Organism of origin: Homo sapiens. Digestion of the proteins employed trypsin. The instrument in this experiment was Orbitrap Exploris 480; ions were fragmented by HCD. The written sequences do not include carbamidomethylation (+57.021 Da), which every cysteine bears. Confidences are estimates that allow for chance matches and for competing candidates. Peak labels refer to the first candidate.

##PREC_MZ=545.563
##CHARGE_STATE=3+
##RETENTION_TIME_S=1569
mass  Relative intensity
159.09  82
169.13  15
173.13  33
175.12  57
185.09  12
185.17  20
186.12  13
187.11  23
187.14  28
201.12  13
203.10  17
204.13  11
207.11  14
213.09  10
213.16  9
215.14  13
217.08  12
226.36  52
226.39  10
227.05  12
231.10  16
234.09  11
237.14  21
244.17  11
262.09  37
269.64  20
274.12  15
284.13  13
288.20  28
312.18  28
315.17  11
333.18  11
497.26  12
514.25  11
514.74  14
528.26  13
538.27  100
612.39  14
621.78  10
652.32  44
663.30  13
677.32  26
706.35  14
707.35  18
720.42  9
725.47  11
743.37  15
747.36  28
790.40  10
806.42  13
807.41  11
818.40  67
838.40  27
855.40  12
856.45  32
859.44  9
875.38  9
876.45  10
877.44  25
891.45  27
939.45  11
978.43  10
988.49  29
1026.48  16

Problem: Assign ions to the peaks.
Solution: 175.12 y1, 312.18 y2, 538.27 y4, 269.64 y4(2+), 652.32 y5, 838.40 y6, 939.45 y7, 1026.48 y8, 621.78 y10(2+), 262.09 b2, 234.09 a2, 159.09 immonium W

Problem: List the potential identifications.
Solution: TCMSESTWNPEHR (near certain, 99%)

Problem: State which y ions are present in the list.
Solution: y1, y2, y4, y5, y6, y7, y8 and y10.

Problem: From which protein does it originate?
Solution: DENN domain-containing protein 4C (DENND4C, Q5VZ89), residues 1112 to 1124.

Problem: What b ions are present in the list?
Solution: b2.